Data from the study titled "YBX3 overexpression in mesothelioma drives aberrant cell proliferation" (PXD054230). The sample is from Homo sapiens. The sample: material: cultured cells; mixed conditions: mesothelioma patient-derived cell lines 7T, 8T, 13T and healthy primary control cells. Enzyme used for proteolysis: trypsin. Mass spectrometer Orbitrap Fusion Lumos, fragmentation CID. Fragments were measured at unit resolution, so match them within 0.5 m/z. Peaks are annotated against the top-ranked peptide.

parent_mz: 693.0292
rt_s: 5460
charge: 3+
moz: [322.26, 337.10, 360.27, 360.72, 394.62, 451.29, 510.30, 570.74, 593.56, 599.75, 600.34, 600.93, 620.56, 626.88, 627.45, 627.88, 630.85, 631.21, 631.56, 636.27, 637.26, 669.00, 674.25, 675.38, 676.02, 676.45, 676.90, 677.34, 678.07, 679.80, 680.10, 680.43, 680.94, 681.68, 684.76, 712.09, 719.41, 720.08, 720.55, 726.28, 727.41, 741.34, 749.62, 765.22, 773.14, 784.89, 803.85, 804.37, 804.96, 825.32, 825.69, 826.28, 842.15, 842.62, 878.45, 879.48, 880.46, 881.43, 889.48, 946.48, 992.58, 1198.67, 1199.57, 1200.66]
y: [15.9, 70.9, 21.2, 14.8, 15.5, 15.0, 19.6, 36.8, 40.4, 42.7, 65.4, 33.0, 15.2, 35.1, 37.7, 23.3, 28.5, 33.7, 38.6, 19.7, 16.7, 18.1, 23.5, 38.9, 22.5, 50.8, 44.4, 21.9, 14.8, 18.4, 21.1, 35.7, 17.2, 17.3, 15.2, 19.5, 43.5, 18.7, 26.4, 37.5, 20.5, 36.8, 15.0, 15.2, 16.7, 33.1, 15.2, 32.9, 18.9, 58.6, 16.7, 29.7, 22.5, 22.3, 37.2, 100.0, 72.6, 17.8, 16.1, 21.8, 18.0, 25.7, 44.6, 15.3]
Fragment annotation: 322.26 [y2 +FR], 510.30 [y4 +GM], 726.28 [y6 +DT], 825.32 [y7 +V], 1198.67 [y10 +PYL], 599.75 [y10²⁺], 680.10 [y11²⁺ +C(cam)], 719.41 [b4], 879.48 [b5 +C(cam)], 570.74 [b7²⁺ +PY], 626.88 [b8²⁺ +L], 676.45 [b9²⁺ +V], 784.89 [b11²⁺ +DT], 878.45 [b13²⁺ +GM], 803.85 [b12-H2O²⁺], 727.41 [y6 13C], 880.46 [b5 13C]
Potential peptides:
  (tmtpro)-TTLVC(cam)PYLVDTGMFR (near certain)
Theoretical neutral mass: 2076.0709 Da; Bonds covered: 7 of 14; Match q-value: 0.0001; Order not shown by the fragments: T1-V4, P6-Y7, D10-T11, G12-M13, F14-R15